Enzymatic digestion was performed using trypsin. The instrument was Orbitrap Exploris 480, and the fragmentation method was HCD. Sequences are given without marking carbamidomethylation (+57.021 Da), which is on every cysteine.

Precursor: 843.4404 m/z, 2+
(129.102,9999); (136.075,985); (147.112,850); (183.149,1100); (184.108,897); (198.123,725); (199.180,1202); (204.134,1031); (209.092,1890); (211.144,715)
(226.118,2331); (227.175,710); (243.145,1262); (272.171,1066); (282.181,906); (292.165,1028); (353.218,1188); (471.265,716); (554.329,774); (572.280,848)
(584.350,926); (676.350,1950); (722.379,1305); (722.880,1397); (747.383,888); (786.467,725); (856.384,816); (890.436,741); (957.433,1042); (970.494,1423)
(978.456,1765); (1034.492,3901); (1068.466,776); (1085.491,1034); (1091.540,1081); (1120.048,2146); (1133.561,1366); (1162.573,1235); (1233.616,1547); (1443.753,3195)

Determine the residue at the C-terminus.
It is lysine (K).

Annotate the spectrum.
129.102 y1-H2O; 1443.753 y14; 226.118 b2-NH3; 676.350 y6; 978.456 y9; 1233.616 y12; 722.880 y14 2+ isotope; 722.379 y14 2+; 243.145 b2; 1162.573 y11; 353.218 int PIAA; 1091.540 y10; 204.134 y2; 282.181 int PIA; 747.383 y7; 147.112 y1

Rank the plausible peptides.
NKPIAAICAAPMMLGK, probability 90%

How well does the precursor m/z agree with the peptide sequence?
The deviation from the calculated m/z of 843.4486 is -9.7 ppm.